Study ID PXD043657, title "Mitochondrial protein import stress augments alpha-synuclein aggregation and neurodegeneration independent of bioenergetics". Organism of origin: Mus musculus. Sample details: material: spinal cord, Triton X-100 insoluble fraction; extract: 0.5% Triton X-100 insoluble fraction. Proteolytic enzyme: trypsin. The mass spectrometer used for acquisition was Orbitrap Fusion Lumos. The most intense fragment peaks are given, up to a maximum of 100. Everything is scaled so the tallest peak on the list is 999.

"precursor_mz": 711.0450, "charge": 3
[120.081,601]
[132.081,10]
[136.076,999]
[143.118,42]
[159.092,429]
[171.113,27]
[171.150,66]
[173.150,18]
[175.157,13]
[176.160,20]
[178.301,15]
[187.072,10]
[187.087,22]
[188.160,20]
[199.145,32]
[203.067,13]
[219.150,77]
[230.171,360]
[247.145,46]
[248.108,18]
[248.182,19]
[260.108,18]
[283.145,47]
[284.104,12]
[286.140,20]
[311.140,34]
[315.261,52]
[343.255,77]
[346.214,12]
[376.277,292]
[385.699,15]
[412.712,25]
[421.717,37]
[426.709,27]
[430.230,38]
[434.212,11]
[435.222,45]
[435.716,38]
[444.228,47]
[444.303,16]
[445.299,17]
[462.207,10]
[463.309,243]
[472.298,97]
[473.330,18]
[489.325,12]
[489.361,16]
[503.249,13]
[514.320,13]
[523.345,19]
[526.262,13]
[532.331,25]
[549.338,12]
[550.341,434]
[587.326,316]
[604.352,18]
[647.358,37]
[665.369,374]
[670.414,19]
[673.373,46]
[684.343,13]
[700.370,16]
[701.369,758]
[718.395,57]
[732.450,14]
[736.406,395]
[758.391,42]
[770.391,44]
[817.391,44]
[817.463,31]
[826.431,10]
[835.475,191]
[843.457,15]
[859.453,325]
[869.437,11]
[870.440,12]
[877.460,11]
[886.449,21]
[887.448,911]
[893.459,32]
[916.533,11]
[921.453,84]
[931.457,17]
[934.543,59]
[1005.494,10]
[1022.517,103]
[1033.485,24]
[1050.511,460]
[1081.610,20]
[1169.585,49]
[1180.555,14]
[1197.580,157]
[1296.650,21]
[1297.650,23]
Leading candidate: [TMT6plex]-IEDNWYFVVADSSK[TMT6plex], 99%
Modified residues: a TMT 6/10/11-plex tag on the N-terminus and a TMT 6/10/11-plex tag on K14; Precursor mass error: +4.3 ppm; Intensity explained: 90%; Cleavages seen: 13 of 13; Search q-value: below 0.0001; From protein: Leucine-rich glioma-inactivated protein 1 (Lgi1, Q9JIA1); Precursor neutral mass: 2130.113 Da; Order not shown by the fragments: none
Peaks accounted for:
376.277: y1
463.309: y2
550.341: y3
665.369: y4
736.406: y5
835.475: y6
934.543: y7
1081.610: y8
343.255: b1
472.298: b2
587.326: b3
701.369: b4
887.448: b5
1050.511: b6
1197.580: b7
1296.650: b8
445.299: y2-H2O
532.331: y3-H2O
647.358: y4-H2O
718.395: y5-H2O
817.463: y6-H2O
916.533: y7-H2O
684.343: b4-NH3
869.437: b5-H2O
1033.485: b6-NH3
1180.555: b7-NH3
315.261: a1
444.303: a2
673.373: a4
859.453: a5
1022.517: a6
1169.585: a7
143.118: int(VA-CO)
171.113: int(VA)
171.150: int(VV-CO)
187.072: int(AD)
199.145: int(VV)
203.067: int(DS)
219.150: int(FV-CO)
247.145: int(FV)
283.145: int(YF-CO)
286.140: int(VAD)
311.140: int(YF)
346.214: int(FVV)
120.081: immonium F
136.076: immonium Y
159.092: immonium W
230.171: cleaved tag
870.440: b5-H2O isotope
1297.650: b8 isotope